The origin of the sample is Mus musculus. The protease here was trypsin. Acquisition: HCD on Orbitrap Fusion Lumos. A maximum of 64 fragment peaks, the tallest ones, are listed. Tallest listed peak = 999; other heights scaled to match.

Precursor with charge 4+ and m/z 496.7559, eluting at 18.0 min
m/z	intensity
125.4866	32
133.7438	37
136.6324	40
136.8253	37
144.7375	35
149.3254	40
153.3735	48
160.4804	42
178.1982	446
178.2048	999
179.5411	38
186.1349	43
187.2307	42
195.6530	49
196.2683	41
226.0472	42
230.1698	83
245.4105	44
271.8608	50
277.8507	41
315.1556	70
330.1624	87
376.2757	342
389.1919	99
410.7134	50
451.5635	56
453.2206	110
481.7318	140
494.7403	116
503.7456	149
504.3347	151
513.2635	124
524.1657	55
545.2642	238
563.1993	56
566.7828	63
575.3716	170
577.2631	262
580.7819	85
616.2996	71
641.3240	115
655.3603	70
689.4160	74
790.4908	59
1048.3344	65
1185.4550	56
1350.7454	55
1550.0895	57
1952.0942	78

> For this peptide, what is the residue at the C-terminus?
Lysine, symbol K.

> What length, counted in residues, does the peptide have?
Residue count: 13.

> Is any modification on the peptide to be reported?
Yes, the peptide has a TMT 6/10/11-plex tag on the N-terminus, oxidation on M3, oxidation on M7 and a TMT 6/10/11-plex tag on K13.

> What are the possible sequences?
[TMT6plex]-REM[Oxidation]DQTM[Oxidation]AANAQK[TMT6plex] (99%)

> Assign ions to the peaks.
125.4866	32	unknown
133.7438	37	unknown
136.6324	40	unknown
136.8253	37	unknown
144.7375	35	unknown
149.3254	40	unknown
153.3735	48	unknown
160.4804	42	unknown
178.1982	446	unknown
178.2048	999	unknown
179.5411	38	unknown
186.1349	43	unknown
187.2307	42	unknown
195.6530	49	unknown
196.2683	41	unknown
226.0472	42	unknown
230.1698	83	intact tag
245.4105	44	unknown
271.8608	50	unknown
277.8507	41	unknown
315.1556	70	unknown
330.1624	87	unknown
376.2757	342	y1
389.1919	99	b4++
410.7134	50	unknown
451.5635	56	unknown
453.2206	110	b5++
481.7318	140	unknown
494.7403	116	b6-H2O++
503.7456	149	b6++
504.3347	151	y2
513.2635	124	unknown
524.1657	55	unknown
545.2642	238	unknown
563.1993	56	unknown
566.7828	63	unknown
575.3716	170	y3
577.2631	262	b7++
580.7819	85	unknown
616.2996	71	unknown
641.3240	115	unknown
655.3603	70	unknown
689.4160	74	y4
790.4908	59	unknown
1048.3344	65	unknown
1185.4550	56	unknown
1350.7454	55	unknown
1550.0895	57	unknown
1952.0942	78	unknown